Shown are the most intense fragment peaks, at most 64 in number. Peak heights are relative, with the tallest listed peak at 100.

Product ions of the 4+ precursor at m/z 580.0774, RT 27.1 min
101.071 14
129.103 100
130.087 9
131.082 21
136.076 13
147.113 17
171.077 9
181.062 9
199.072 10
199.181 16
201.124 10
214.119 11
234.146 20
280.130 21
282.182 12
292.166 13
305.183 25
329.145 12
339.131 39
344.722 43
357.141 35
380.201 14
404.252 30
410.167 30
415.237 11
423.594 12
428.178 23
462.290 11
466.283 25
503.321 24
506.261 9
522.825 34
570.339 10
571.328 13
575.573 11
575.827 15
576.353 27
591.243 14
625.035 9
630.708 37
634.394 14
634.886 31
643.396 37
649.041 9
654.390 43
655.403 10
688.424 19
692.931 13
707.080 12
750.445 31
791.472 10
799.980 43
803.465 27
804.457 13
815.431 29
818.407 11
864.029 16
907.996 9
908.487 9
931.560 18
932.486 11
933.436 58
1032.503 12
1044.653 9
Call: [Gln->pyro-Glu]-QSGTAYKVDVQLLKDGKVVASK [99%]
PTMs: cyclisation to pyroglutamate on the N-terminus
Calculated monoisotopic mass: 2316.2689 Da
Explained intensity: 83%
Backbone bonds with an ion: 17 of 21
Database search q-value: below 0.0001
Precursor neutral mass: 2316.280 Da
Residues the ladder does not order: Q1-S2, G3-T4, Q11-L12, G16-K17
Peak identities: y(1)-18 = 129.103, b(9) = 933.436, y(7)(2+) = 344.722, y(15)(2+) = 799.980, y(18)(3+) = 654.390, b(4)-18 = 339.131, y(12)(2+) = 643.396, y(17)(3+) = 630.708, b(4) = 357.141, y(10)(2+) = 522.825, y(12)-17(2+) = 634.886, y(14)(2+) = 750.445, y(4) = 404.252, b(5)-18 = 410.167, b(15)(2+) = 815.431, y(8) = 803.465, y(16)(3+) = 576.353, y(9)(2+) = 466.283, y(3) = 305.183, y(5) = 503.321, b(5) = 428.178, y(2) = 234.146, y(9) = 931.560, y(1) = 147.113, y(16)(2+) = 864.029, precursor-18(4+) iso1 = 575.827, b(6) = 591.243, Imm-Q = 101.071, y(12)-18(2+) = 634.394, Imm-Y = 136.076, YK internal = 292.166, y(13)(2+) = 692.931, y(20)(3+) = 707.080, b(10) = 1032.503, a(4) = 329.145, precursor-18(4+) = 575.573, b(8) = 818.407, y(13)(3+) = 462.290, b(2) = 199.072, y(15)-17(2+) = 791.472, b(17)(2+) = 907.996, YKVD internal = 506.261, y(1)-17 = 130.087, a(2) = 171.077, y(10) = 1044.653, b(2)-18 = 181.062

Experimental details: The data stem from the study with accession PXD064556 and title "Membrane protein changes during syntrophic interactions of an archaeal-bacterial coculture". The study's record names Nitratidesulfovibrio vulgaris str. Hildenborough and Methanococcus maripaludis S2. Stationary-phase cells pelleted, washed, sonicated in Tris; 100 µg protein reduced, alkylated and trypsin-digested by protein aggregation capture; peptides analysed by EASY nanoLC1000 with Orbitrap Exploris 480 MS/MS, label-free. Digestion protease: trypsin. Setup: Orbitrap Exploris 480, HCD.